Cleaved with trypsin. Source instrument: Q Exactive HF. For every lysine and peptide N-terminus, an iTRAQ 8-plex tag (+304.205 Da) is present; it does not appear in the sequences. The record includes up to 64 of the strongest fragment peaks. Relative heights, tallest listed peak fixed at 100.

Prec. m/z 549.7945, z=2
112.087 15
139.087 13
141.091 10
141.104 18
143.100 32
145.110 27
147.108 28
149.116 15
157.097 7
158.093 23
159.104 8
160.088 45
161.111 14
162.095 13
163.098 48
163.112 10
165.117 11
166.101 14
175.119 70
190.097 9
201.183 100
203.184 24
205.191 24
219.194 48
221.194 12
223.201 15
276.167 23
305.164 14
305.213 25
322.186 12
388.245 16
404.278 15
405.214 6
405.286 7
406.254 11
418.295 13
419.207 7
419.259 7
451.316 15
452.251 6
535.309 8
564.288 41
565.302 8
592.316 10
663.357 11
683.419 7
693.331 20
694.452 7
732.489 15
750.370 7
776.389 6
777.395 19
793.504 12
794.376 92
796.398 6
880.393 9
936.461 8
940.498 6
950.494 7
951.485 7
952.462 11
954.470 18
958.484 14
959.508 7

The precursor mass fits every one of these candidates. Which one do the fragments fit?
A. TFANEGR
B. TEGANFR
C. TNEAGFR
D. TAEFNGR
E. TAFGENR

B, namely TEGANFR. The b and y ion matches total 3 for A, 9 for B, 5 for C, 3 for D and 3 for E.

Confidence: confident
Assignments:
mz,ion
175.119,y1
564.288,y5
305.213,intact tag
158.093,y1-NH3
693.331,y6
777.395,b5
112.087,imm R-NH3
305.164,y2-NH3
322.186,y2
663.357,b4
406.254,b1
592.316,b3
535.309,b2
419.207,y3-NH3